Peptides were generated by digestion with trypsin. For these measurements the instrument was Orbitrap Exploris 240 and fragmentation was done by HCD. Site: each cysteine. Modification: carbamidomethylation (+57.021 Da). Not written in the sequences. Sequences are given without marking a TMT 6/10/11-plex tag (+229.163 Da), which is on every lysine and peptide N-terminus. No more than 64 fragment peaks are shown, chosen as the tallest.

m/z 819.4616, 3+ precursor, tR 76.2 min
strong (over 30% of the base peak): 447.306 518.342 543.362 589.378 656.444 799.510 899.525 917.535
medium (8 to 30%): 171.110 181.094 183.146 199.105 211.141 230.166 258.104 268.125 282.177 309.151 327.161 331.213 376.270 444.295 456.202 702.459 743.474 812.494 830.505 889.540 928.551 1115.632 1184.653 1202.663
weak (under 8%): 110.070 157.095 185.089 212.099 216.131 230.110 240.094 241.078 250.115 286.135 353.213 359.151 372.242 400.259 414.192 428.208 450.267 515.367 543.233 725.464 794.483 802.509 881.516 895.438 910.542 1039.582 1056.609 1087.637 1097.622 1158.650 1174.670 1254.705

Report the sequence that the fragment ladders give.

For the precursor at m/z 819.4616 in charge state 3+, the neutral mass is 2455.363 Da.

y ions: C-terminus first, starting mass water plus a proton (19.018):
y1 376.270: +357.252 = K(+229.16)
y2 447.306: +71.036 = A
y3 518.342: +71.036 = A
y4 589.378: +71.036 = A
y5 702.459: +113.081 = L/I
y6 799.510: +97.051 = P
y7 928.551: +129.041 = E
y8 1056.609: +128.058 = Q
y10 1254.705: +198.096 = a gap consistent with P + T
From the last y ion to the intact peptide (MH+): 1201.67 = a gap, left open

b ladder, starting at 1.007 for a proton, read from the N-terminus:
b1 331.213: +330.206 = T with the terminal +229.16
b2 444.295: +113.082 = L/I
b3 543.362: +99.067 = V
b4 656.444: +113.082 = L/I
b5 743.474: +87.030 = S
b6 830.505: +87.031 = S
b7 917.535: +87.030 = S
b9 1115.632: +198.097 = a gap consistent with P + T
b10 1202.663: +87.031 = S

The steps fix TLVLSSS<198.097>S<198.096>QEPLAAAK, where a mass stands for residues that they leave open. Each L may be isoleucine.

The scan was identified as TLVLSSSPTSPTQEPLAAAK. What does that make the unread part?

PT accounts for the 198.097 gap (calc. 198.100).
PT accounts for the 198.096 gap (calc. 198.100).
Peptide mass: 2455.394 Da (calculated).

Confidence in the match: 0.99
Assigned peaks:
ion	m/z
SP-CO internal	157.10
PT-CO internal	171.11
PT-H2O internal	181.09
PL-CO internal	183.15
SP internal	185.09
PT internal	199.11
PL internal	211.14
TQ-H2O internal	212.10
TQ internal	230.11
tag ion	230.17
QE-H2O internal	240.09
QE internal	258.10
SPT-H2O internal	268.13
PLA internal	282.18
SPT internal	286.14
PTQ-H2O internal	309.15
PTQ internal	327.16
b1+	331.21
PLAA internal	353.21
TQE internal	359.15
y1+	376.27
y6++	400.26
SPTQ internal	414.19
b2+	444.30
y2+	447.31
PTQE internal	456.20
a3+	515.37
y3+	518.34
b3+	543.36
y4+	589.38
b4+	656.44
y5+	702.46
b5-H2O+	725.46
b5+	743.47
y6+	799.51
a6+	802.51
b6-H2O+	812.49
b6+	830.51
a7+	889.54
b7-H2O+	899.53
y7-H2O+	910.54
b7+	917.54
y7+	928.55
y8-NH3+	1039.58
y8+	1056.61
a9+	1087.64
b9-H2O+	1097.62
b9+	1115.63
a10+	1174.67
b10-H2O+	1184.65
b10+	1202.66
y10+	1254.71